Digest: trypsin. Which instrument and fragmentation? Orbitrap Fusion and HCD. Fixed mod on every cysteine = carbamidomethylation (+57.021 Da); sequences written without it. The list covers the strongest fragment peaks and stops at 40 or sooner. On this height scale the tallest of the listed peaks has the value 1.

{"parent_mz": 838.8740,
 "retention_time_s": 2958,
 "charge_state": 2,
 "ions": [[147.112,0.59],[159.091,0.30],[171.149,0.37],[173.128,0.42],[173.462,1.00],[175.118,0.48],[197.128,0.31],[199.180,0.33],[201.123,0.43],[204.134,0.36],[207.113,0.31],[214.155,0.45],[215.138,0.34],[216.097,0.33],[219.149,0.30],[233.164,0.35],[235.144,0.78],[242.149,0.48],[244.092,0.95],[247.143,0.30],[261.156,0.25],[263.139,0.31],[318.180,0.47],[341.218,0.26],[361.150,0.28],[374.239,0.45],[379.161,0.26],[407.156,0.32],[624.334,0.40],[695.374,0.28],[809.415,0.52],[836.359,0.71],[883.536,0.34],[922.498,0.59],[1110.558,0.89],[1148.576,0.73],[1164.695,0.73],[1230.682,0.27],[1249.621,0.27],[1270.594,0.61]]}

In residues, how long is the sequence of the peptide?
It has 15 residues.

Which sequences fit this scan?
GDAYCGMLNASYNLK (confidence 0.99)

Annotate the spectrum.
147.112 y1; 216.097 a3; 244.092 b3; 374.239 y3; 379.161 a4; 407.156 b4; 624.334 y5; 695.374 y6; 809.415 y7; 922.498 y8; 1110.558 y10; 1270.594 y11